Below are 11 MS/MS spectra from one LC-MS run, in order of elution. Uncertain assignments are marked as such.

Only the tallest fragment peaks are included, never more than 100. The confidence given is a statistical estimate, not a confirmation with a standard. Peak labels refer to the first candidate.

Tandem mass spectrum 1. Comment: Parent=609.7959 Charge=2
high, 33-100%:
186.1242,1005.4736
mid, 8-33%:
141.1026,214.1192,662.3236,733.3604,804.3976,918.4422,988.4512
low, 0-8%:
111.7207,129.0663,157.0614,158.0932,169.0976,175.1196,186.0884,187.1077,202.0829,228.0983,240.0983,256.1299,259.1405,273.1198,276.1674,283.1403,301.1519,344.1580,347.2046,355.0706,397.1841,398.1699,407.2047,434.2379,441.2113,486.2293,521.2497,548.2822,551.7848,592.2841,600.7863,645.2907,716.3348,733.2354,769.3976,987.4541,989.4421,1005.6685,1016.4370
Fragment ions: 158.0932 is y1-NH3, 169.0976 is int(VS-H2O), 175.1196 is y1, 186.0884 is int(NA), 186.1242 is a2, 187.1077 is int(VS), 202.0829 is int(SN), 214.1192 is b2, 259.1405 is y2-NH3, 273.1198 is int(SNA), 276.1674 is y2, 283.1403 is b3-H2O, 301.1519 is b3, 344.1580 is int(SNAA), 347.2046 is y3, 397.1841 is b4-H2O, 398.1699 is b4-NH3, 434.2379 is y4, 486.2293 is b5, 548.2822 is y5, 600.7863 is prec-H2O++, 645.2907 is y6-NH3, 662.3236 is y6, 716.3348 is y7-NH3, 733.3604 is y7, 804.3976 is y8, 918.4422 is y9, 987.4541 is y10-H2O, 988.4512 is y10-NH3, 1005.4736 is y10
Proposed peptide: (+57.02)-GVSNAANNSATR (0.65)

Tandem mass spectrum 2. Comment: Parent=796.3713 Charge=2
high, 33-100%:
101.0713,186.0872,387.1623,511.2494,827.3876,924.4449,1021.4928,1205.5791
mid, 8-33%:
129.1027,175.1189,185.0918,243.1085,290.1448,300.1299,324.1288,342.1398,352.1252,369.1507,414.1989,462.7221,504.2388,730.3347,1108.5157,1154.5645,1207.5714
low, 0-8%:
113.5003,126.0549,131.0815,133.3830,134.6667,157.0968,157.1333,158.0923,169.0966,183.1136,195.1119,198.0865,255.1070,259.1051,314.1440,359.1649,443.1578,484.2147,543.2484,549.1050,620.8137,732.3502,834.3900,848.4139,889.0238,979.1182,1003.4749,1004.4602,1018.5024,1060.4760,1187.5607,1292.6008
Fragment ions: 101.0713 is a1, 157.0968 is int(SP-CO), 158.0923 is a2, 175.1189 is y1, 185.0918 is int(SP), 186.0872 is b2, 195.1119 is int(PP), 243.1085 is b3, 259.1051 is int(GGGS), 290.1448 is y2, 300.1299 is b4, 359.1649 is a5, 369.1507 is b5-H2O, 387.1623 is b5, 462.7221 is y8++, 484.2147 is b6, 504.2388 is y4, 511.2494 is y9++, 730.3347 is y6, 827.3876 is y7, 924.4449 is y8, 1003.4749 is y9-H2O, 1004.4602 is y9-NH3, 1021.4928 is y9, 1108.5157 is y10, 1187.5607 is b13, 1205.5791 is y11, 1292.6008 is y12
Proposed peptide: (+57.02)-AGGGSPSPPPPEVDDR (0.75)

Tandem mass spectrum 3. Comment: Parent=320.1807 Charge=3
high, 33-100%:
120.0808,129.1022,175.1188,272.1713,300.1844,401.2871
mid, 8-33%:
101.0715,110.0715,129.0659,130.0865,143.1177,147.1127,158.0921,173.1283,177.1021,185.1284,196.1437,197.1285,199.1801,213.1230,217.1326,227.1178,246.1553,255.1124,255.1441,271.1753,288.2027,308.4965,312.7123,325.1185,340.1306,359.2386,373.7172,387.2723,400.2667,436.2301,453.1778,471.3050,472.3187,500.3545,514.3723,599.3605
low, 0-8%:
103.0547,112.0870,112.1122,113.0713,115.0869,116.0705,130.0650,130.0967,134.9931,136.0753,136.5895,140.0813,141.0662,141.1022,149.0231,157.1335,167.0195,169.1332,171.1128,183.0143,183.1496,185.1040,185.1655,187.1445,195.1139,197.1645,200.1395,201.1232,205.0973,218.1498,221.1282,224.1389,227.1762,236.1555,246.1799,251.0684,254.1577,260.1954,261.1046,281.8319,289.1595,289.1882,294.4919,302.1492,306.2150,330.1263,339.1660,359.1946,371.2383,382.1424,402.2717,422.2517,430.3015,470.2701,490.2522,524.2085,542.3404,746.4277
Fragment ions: 112.0870 is immonium R-NH3, 120.0808 is immonium F, 136.5895 is y2++, 158.0921 is y1-NH3, 175.1188 is y1, 236.1555 is y4++, 255.1441 is y2-NH3, 271.1753 is int(AAK), 272.1713 is y2, 281.8319 is y8+++, 300.1844 is y6++, 302.1492 is int(PFG), 373.7172 is y7++, 400.2667 is y3, 471.3050 is y4, 542.3404 is y5, 599.3605 is y6, 746.4277 is y7
Proposed peptide: NPFGAAKPR selected as M+1 (0.99)
PTMs: none | Explained intensity: 34% | Cleavages seen: 8 of 8 | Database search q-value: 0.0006

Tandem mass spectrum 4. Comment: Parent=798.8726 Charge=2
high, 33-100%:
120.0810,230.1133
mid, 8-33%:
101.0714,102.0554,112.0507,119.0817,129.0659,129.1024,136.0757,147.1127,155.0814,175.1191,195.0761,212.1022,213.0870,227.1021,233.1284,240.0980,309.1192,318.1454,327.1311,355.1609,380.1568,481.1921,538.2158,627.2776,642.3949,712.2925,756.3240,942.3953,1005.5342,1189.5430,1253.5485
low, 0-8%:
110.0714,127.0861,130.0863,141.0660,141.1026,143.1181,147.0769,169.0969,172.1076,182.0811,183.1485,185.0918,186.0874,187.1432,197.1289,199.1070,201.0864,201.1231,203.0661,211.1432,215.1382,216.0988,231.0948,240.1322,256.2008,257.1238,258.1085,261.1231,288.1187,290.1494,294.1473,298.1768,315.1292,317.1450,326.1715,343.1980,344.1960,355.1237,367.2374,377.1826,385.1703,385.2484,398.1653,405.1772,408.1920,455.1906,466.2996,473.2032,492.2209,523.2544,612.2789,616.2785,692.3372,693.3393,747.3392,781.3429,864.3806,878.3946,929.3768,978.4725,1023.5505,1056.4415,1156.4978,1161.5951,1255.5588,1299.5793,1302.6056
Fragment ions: 101.0714 is immonium Q, 102.0554 is immonium E, 136.0757 is immonium Y, 175.1191 is y1, 212.1022 is b2-H2O, 213.0870 is b2-NH3, 230.1133 is b2, 326.1715 is b3-NH3, 343.1980 is b3, 473.2032 is int(PDIM(+15.99)), 627.2776 is y10++, 781.3429 is y6, 864.3806 is y7-CH4SO, 1156.4978 is y9, 1189.5430 is y10-CH4SO, 1253.5485 is y10
Proposed peptide: TQLPDIM(+15.99)EEYGQR selected as M+1 (0.99)
PTMs: oxidation on M7 | Explained intensity: 29% | Cleavages seen: 5 of 12 | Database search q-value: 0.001

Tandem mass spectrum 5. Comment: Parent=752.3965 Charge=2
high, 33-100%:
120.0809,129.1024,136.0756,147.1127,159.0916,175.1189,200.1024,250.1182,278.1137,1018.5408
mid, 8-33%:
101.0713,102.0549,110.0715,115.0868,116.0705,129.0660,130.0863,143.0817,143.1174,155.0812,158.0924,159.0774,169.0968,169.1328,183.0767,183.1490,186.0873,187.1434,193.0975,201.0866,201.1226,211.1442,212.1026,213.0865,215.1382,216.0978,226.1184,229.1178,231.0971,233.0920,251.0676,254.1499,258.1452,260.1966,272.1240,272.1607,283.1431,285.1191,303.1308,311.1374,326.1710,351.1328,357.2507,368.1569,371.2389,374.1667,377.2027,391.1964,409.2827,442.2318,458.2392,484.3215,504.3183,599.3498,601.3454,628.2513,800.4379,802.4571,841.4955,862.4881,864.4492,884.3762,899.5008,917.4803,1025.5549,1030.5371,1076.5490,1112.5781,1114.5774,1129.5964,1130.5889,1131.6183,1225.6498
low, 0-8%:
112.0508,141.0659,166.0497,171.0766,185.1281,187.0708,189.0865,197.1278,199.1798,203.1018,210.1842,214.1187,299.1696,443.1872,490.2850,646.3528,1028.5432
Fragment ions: 102.0549 is immonium E, 129.1024 is y1-H2O, 130.0863 is y1-NH3, 136.0756 is immonium Y, 147.1127 is y1, 250.1182 is a2, 258.1452 is y2-H2O, 278.1137 is b2, 374.1667 is b3-NH3, 377.2027 is y3, 391.1964 is b3, 490.2850 is y4, 862.4881 is y8, 1025.5549 is y9, 1112.5781 is y10, 1225.6498 is y11
Proposed peptide: NYISYGTTLLTEK selected as M+1 (0.90)
PTMs: none | Explained intensity: 28% | Cleavages seen: 7 of 12 | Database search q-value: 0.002

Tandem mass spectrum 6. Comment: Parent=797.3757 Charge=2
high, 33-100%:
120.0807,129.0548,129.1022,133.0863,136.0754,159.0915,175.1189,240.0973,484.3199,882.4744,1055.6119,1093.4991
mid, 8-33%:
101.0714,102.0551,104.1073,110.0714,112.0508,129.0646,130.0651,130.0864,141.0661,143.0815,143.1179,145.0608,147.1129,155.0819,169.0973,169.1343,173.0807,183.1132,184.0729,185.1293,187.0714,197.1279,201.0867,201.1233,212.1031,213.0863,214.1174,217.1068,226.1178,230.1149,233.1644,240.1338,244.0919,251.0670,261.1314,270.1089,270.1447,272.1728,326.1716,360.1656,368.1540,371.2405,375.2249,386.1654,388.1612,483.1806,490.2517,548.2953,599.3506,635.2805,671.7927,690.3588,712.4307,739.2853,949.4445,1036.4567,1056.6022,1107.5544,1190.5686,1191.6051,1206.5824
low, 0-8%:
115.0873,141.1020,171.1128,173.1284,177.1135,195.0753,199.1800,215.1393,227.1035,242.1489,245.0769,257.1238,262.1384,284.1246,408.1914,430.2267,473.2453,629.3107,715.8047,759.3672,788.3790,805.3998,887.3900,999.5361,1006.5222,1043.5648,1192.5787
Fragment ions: 129.1022 is y1-H2O, 130.0864 is y1-NH3, 145.0608 is b2, 147.1129 is y1, 159.0915 is immonium W, 184.0729 is b3-H2O, 262.1384 is y2, 360.1656 is a4, 375.2249 is y3, 388.1612 is b4, 490.2517 is y4, 690.3588 is y6, 805.3998 is y7, 949.4445 is y9, 1093.4991 is y11, 1206.5824 is y12
Proposed peptide: SGGWLGSGSN(+0.98)SIDLDK (0.98)
PTMs: deamidation on N10 | Precursor error: +3.1 ppm | Explained intensity: 24% | Cleavages seen: 10 of 15 | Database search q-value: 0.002

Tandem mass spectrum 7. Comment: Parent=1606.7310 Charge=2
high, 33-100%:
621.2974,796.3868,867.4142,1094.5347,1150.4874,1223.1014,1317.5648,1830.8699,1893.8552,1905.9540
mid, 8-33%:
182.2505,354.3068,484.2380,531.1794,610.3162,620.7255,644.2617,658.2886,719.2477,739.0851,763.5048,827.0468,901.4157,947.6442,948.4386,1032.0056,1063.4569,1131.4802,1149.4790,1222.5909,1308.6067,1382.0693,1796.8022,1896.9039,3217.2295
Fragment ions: 484.2380 is b5, 531.1794 is int(PDGTC(+57.02)), 610.3162 is y6, 644.2617 is b6, 796.3868 is y8, 867.4142 is y9, 1094.5347 is y12, 1131.4802 is b11-H2O, 1149.4790 is b11, 1150.4874 is b11 13C, 1317.5648 is b13, 1796.8022 is y18, 1893.8552 is y19
Proposed peptide: IPDGTC(+57.02)PSSFSPAPPTM(+15.99)EEVGAVAGEGSATFK selected as M+2 (0.90)
PTMs: carbamidomethylation on C6 and oxidation on M17 | Explained intensity: 50% | Cleavages seen: 9 of 31 | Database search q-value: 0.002

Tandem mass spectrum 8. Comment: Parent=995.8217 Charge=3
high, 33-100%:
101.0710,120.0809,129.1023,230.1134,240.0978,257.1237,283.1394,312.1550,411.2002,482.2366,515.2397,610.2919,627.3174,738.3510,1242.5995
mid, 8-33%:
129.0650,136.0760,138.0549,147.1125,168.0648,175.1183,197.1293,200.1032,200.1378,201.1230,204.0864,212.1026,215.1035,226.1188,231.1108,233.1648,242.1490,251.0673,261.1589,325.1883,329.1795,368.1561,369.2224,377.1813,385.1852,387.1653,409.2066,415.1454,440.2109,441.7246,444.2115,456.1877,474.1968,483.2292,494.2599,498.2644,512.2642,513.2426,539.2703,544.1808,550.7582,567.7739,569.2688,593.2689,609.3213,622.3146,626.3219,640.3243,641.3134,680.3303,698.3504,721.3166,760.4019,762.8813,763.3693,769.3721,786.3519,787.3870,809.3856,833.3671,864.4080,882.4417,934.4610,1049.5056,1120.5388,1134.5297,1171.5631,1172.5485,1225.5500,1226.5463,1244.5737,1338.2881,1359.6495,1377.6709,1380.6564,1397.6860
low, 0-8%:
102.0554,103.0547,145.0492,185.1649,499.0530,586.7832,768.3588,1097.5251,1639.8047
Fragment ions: 101.0710 is immonium Q, 120.0809 is immonium F, 201.1230 is y2-H2O, 242.1490 is b2, 494.2599 is y4, 498.2644 is b4, 626.3219 is b5, 882.4417 is b7, 1171.5631 is b10, 1225.5500 is b11-NH3, 1226.5463 is b11-NH3 13C, 1242.5995 is b11
Proposed peptide: LQQQQQQM(+15.99)AAAPGQQAQQPVDVTQFLS selected as M+1 (0.80)

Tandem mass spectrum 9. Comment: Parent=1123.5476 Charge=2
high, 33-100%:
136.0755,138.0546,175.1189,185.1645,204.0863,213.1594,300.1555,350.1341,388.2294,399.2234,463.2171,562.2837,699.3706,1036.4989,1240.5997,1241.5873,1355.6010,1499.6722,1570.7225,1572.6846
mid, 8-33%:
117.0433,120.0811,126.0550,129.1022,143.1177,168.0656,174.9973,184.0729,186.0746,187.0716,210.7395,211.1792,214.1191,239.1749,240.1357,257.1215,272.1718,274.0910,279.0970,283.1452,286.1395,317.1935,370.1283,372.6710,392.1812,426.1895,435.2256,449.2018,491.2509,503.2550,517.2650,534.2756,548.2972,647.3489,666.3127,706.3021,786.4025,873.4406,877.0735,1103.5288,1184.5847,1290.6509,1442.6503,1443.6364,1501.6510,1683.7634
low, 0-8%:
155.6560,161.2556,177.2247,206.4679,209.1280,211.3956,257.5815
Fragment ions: 120.0811 is immonium F, 136.0755 is immonium Y, 175.1189 is y1, 185.1645 is a2, 187.0716 is int(DA), 213.1594 is b2, 214.1191 is int(AAA), 279.0970 is int(YD), 286.1395 is int(VDA), 300.1555 is int(DAI), 317.1935 is y3, 350.1341 is int(YDA), 388.2294 is y4, 392.1812 is int(LYD), 463.2171 is int(LYDA), 491.2509 is b4, 503.2550 is y5, 562.2837 is b5, 699.3706 is y7, 786.4025 is y8, 873.4406 is y9, 1036.4989 is y10, 1240.5997 is y12, 1355.6010 is y13, 1442.6503 is y14, 1499.6722 is y15, 1570.7225 is y16
Proposed peptide: VLYDAIAGSN(+0.98)GFYSSPVDAAAR selected as M+1 (0.90)
PTMs: deamidation on N10 | Explained intensity: 59% | Cleavages seen: 16 of 21

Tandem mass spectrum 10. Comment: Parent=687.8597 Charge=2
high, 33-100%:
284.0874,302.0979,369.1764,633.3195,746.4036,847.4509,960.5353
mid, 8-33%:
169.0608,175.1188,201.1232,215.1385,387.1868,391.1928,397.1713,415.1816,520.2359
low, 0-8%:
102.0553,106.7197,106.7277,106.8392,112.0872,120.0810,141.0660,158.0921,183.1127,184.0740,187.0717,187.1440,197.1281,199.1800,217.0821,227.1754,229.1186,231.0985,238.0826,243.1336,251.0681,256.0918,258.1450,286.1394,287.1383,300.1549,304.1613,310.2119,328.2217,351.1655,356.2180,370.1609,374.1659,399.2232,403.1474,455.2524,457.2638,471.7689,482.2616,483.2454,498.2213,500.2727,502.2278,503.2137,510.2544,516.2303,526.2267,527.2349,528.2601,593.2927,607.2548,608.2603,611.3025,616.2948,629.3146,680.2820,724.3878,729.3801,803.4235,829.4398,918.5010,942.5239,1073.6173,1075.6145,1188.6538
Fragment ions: 102.0553 is immonium E, 112.0872 is immonium R-NH3, 158.0921 is y1-NH3, 169.0608 is b2-H2O, 175.1188 is y1, 183.1127 is int(LS-H2O), 187.0717 is b2, 187.1440 is int(LT-CO), 197.1281 is int(LT-H2O), 199.1800 is int(LL-CO), 201.1232 is int(LS), 215.1385 is int(LT), 227.1754 is int(LL), 229.1186 is int(DL), 243.1336 is int(LE), 284.0874 is b3-H2O, 302.0979 is b3, 356.2180 is int(LLE), 387.1868 is a4, 397.1713 is b4-H2O, 415.1816 is b4, 471.7689 is y8-H2O++, 500.2727 is a5, 510.2544 is b5-H2O, 528.2601 is b5, 829.4398 is y7-H2O, 847.4509 is y7, 942.5239 is y8-H2O, 960.5353 is y8, 1073.6173 is y9, 1188.6538 is y10
Proposed peptide: ADDLLEELSLTR (0.85)
PTMs: none | Precursor error: +0.7 ppm | Explained intensity: 60% | Cleavages seen: 5 of 11 | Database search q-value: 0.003 | Specificity: one end was not made by the enzyme

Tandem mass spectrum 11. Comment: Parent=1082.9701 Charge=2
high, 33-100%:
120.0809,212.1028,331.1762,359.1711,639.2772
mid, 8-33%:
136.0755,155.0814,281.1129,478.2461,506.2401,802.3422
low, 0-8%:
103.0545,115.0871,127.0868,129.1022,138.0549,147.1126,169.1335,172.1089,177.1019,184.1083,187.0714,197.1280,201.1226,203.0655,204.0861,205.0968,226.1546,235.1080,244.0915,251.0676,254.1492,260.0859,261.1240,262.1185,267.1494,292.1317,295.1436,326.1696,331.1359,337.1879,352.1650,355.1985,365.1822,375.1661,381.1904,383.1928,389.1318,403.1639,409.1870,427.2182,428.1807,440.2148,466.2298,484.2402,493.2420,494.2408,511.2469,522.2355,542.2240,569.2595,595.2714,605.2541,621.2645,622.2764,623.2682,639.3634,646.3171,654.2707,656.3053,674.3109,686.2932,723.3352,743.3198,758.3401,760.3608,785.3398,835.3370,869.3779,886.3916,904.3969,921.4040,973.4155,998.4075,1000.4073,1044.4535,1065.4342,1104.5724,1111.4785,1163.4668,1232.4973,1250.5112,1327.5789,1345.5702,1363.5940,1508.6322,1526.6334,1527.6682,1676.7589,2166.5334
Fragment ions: 120.0809 is immonium F, 136.0755 is immonium Y, 212.1028 is int(PGG), 235.1080 is b2, 244.0915 is int(GEG), 254.1492 is int(GPV), 260.0859 is int(SGD), 262.1185 is int(GGF), 281.1129 is y2, 292.1317 is b3, 326.1696 is int(PVE), 352.1650 is int(GFF), 359.1711 is int(PGGF), 375.1661 is int(YPGG), 383.1928 is int(EGPV), 403.1639 is b4-H2O, 409.1870 is int(GGFF), 427.2182 is int(PVET), 428.1807 is y3, 506.2401 is int(PGGFF), 542.2240 is y5, 621.2645 is y6-H2O, 639.2772 is y6, 646.3171 is a7, 656.3053 is b7-H2O, 674.3109 is b7, 785.3398 is b8-H2O, 802.3422 is y7, 886.3916 is b9-H2O, 904.3969 is b9, 973.4155 is b10-H2O, 1163.4668 is b12, 1232.4973 is b13-H2O, 1250.5112 is b13, 1345.5702 is b14-H2O, 1363.5940 is b14, 1508.6322 is b15-H2O
Proposed peptide: YAGEGPVETSGDSLYPGGFFD (0.99)
PTMs: none | Precursor error: -0.8 ppm | Explained intensity: 62% | Cleavages seen: 11 of 20 | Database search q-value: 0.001 | Specificity: one end was not made by the enzyme

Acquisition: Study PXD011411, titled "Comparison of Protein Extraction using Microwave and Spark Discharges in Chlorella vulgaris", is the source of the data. Source organism: Chlorella vulgaris. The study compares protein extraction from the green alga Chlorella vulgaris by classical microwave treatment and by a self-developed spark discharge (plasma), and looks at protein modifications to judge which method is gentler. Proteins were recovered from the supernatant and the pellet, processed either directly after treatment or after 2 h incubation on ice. Sample details: material: whole cells; treatment: spark discharge; extract: pellet; time: directly processed. The proteins had been digested by trypsin. The fragmentation method was HCD, and the measurements were made on Q Exactive.